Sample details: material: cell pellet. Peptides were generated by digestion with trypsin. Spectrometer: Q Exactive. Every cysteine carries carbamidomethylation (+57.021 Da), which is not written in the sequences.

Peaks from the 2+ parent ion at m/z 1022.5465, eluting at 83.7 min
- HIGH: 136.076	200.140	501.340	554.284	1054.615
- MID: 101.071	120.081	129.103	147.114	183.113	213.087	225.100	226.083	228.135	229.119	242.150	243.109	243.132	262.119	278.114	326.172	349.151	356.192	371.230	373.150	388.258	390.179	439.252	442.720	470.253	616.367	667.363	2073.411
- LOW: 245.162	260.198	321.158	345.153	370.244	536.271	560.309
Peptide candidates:
1. NIQNFMELPDLIDIQLK - confident, 99%
PTMs: none; Elemental formula: C92H150N22O28S; Mass error: +3.6 ppm; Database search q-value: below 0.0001; Precursor neutral mass: 2043.078 Da
Ion assignments:
m/z 147.114: y(1)
m/z 260.198: y(2)
m/z 388.258: y(3)
m/z 501.340: y(4)
m/z 616.367: y(5)
m/z 1054.615: y(9)
m/z 228.135: b(2)
m/z 356.192: b(3)
m/z 129.103: y(1)-H2O
m/z 370.244: y(3)-H2O
m/z 371.230: y(3)-NH3
m/z 200.140: a(2)
m/z 326.172: int(LPD)
m/z 390.179: int(QNF)
m/z 554.284: int(PDLID)
m/z 667.363: int(PDLIDI)
m/z 101.071: immonium Q
m/z 120.081: immonium F